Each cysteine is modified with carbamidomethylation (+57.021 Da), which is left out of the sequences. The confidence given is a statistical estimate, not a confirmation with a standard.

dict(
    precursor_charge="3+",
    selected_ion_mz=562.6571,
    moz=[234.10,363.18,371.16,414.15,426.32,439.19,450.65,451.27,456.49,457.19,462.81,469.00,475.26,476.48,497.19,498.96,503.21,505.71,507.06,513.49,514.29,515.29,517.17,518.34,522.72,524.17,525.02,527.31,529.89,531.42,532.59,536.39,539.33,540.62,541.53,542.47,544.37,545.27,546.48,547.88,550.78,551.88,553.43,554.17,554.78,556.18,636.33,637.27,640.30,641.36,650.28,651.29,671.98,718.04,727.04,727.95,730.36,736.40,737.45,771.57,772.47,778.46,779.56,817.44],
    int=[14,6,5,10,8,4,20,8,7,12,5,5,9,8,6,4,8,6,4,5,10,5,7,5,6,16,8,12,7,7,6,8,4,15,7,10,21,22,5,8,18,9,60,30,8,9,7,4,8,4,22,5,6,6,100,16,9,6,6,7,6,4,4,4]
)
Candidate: RVTGLITQSPVKGDSK
Match probability: 0.98
PTMs: none
Monoisotopic mass: 1684.9472 Da
Intensity explained: 25%
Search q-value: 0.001
Protein: Fibrocystin-L (CHLRE_07g340450v5, A0A2K3DKH4)
Organism: Chlamydomonas reinhardtii
Precursor neutral mass: 1684.949 Da
Ions assigned:
- 234.10: y2
- 414.15: b4
- 524.17: y10^2
- 527.31: b5 or b10^2
- 640.30: b6
- 641.36: b6 13C
- 727.04: b14^2
- 730.36: y7
- 817.44: y8

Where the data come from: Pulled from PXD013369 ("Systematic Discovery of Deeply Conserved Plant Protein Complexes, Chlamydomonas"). The sample was taken from Chlamydomonas reinhardtii. Recorded for this sample: run type: fraction series; strain: UTEX 2337 (cell wall-less); material: whole cells; extract: nuclear extract (CelLytic PN kit); method: size exclusion fractionation (BioSep-SEC-s4000), Orbitrap Fusion; fraction: 14. The digestion used trypsin. Fragments were measured at unit resolution, so match them within 0.5 m/z.